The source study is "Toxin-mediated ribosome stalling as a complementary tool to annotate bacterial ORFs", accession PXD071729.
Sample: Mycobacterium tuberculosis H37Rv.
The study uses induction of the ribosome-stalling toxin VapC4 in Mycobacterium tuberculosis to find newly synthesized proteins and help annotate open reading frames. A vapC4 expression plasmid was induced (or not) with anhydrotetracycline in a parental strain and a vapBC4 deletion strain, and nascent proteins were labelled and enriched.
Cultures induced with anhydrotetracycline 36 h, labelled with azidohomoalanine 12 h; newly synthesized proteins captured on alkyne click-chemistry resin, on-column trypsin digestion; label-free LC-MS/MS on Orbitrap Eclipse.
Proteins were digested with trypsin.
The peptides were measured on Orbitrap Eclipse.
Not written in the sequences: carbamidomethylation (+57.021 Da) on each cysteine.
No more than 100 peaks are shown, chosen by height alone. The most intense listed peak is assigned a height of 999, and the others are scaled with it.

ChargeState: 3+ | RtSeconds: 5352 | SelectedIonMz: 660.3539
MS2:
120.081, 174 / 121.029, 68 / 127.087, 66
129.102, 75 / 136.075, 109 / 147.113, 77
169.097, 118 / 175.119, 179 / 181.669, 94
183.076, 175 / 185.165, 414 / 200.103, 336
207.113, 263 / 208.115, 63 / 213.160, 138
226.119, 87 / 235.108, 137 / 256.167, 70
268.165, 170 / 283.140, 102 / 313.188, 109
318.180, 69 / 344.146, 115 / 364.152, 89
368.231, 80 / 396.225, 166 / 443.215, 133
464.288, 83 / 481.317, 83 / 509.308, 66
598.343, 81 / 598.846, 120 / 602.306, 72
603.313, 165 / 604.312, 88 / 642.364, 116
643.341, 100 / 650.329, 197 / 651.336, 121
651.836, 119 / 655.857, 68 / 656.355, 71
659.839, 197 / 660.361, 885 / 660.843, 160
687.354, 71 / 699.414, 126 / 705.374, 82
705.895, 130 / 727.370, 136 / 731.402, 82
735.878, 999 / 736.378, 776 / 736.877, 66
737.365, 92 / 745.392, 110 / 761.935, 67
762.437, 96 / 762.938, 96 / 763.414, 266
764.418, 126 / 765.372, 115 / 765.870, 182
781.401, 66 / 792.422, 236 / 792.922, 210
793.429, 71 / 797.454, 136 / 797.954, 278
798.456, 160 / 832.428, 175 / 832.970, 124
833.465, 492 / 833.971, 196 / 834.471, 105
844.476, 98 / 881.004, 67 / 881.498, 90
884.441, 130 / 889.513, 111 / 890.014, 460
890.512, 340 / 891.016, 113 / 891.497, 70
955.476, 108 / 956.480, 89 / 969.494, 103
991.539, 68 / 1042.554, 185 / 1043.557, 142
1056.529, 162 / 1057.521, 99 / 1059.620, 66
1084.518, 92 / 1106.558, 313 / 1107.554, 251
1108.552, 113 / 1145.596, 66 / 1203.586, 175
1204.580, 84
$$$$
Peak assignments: 175.12 y1, 745.39 y6, 832.43 y7, 969.49 y8, 1056.53 y9, 1203.59 y10, 602.31 y10++, 687.35 y12++, 735.88 y13++, 792.42 y14++, 283.14 b3, 396.23 b4, 509.31 b5, 727.37 y13-NH3++, 127.09 a2, 368.23 a4, 481.32 a5, 268.17 int. PAV, 318.18 int. AVF, 120.08 immonium F, 736.38 y13++ isotope, 736.88 y13++ 2nd isotope, 792.92 y14++ isotope, 793.43 y14++ 2nd isotope, 1204.58 y10 isotope
Best hit: GPQLLPAVFSHSQQNSIR [secure, 99%]
Molecular formula: C87H139N27O26
Calculated monoisotopic mass: 1978.0385 Da
Precursor error: +0.7 ppm
Matched intensity: 29%
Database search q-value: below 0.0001
Measured neutral mass: 1978.040 Da
Order taken from the database: G1-Q3, A7-V8, Q13-I17